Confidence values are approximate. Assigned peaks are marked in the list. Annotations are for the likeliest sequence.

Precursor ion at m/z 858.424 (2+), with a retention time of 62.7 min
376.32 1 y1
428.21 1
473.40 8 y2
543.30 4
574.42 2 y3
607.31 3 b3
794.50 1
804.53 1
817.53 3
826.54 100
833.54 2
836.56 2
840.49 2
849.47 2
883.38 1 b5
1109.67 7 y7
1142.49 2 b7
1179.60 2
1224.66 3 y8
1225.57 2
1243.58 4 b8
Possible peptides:
  (tmt)-M(ox)DDFEC(cam)VTPK(tmt) - 0.99
PTMs: a TMT 6/10/11-plex tag on the N-terminus, oxidation on M1, carbamidomethylation on C6 and a TMT 6/10/11-plex tag on K10
Elemental formula: C68[13C]8H120N14[15N]2O24S2
Cleavages seen: 6 of 9
From protein: Spindle and kinetochore-associated protein 3 (SKA3, Q8IX90)
Protein positions: 210-219
Stretches of unproven order: M1-D2, F4-E5, C6-V7

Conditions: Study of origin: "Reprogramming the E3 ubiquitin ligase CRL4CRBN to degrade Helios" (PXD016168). The analysed material came from Homo sapiens. Recorded for this sample: run type: fraction series; strain: Jurkat; material: cells; health: T-cell acute lymphoblastic leukemia cell line; time: 4 hours; tmt channels: vehicle (DMSO) x3, ALV1 1 µM, ALV2 1 µM; fraction: 17. Cleavage enzyme: trypsin. Instrument used: Orbitrap Fusion Lumos. Fragmentation used: CID. Low-resolution MS/MS; allow 0.5 m/z on fragment masses.